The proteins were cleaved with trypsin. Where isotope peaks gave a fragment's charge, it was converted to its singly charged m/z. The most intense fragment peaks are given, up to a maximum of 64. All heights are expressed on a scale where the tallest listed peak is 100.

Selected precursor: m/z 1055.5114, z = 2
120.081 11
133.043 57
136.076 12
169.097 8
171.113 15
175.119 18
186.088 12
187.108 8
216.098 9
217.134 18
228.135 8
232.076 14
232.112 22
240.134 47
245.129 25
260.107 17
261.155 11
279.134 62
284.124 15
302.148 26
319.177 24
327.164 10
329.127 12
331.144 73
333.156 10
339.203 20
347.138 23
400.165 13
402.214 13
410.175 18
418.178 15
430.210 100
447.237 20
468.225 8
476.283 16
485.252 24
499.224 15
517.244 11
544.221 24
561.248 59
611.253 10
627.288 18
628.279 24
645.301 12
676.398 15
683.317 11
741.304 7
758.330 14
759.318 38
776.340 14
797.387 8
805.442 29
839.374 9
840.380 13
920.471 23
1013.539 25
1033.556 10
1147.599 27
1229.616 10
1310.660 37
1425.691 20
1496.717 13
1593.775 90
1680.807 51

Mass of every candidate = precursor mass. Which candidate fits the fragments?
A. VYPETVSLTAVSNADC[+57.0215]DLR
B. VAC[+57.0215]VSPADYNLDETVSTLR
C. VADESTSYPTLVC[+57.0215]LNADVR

(B)
Matched b and y ions: 1 for A, 17 for B and 2 for C.

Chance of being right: 0.99
Explained peaks: 133.043 C(cam) immonium, 136.076 Y immonium, 169.097 PA internal, 171.113 b2, 175.119 y1, 187.108 VS internal, 228.135 NL internal, 232.076 AC[+57.0215] internal, 232.112 C[+57.0215]V-CO internal, 260.107 C[+57.0215]V internal, 284.124 PAD internal, 329.127 C[+57.0215]VS-H2O internal, 331.144 b3, 347.138 C[+57.0215]VS internal, 402.214 a4, 418.178 AC[+57.0215]VS internal, 430.210 b4, 476.283 y4, 517.244 b5, 676.398 y6, 797.387 y14 2+, 805.442 y7, 920.471 y8, 1033.556 y9, 1147.599 y10, 1310.660 y11, 1425.691 y12, 1496.717 y13, 1593.775 y14, 1680.807 y15